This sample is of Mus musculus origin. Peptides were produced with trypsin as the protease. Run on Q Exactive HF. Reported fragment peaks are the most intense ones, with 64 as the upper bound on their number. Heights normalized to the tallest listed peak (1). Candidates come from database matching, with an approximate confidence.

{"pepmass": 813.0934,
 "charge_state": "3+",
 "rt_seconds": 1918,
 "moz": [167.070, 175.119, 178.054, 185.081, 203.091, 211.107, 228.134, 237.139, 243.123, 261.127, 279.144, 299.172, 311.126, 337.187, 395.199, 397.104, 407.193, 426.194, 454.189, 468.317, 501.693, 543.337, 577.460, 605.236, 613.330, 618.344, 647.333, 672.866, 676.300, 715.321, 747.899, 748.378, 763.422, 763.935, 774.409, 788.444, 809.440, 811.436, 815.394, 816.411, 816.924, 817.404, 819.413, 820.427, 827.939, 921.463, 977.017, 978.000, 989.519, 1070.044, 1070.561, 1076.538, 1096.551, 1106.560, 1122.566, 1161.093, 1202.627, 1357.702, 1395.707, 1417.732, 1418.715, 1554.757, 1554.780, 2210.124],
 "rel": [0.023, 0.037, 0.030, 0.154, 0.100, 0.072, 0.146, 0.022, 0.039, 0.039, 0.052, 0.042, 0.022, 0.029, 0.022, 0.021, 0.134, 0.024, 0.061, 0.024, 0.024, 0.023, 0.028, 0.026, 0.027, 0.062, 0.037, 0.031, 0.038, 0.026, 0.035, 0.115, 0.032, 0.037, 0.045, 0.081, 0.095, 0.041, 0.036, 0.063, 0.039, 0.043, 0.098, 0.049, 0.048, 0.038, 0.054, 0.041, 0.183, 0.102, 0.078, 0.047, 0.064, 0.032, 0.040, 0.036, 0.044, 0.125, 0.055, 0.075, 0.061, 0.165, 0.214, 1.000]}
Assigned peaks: 175.119 = y1 +R, 647.333 = y5, 748.378 = y6 +T, 819.413 = y7 +A, 989.519 = y9 +GL, 1202.627 = y12 +GGV, 1417.732 = y15 +GAS, 1554.780 = y16 +H, 977.017 = y20^2, 1070.044 = y22^2 +GE, 2210.124 = y23 +A, 243.123 = b5^2, 1096.551 = b23^2, 1070.561 = y10-H2O
Leading candidate: ARAGESVLVHGASGGVGLATC(cam)QIAR
Confidence in the match: 99%
Mods: carbamidomethylation on C21
Elemental formula: C101H173N35O33S
Theoretical neutral mass: 2436.2656 Da
Matched intensity: 45%
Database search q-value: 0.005
Protein match: Quinone oxidoreductase (Cryz, P47199)
Residues: 146-170
Protein's organism: Mus musculus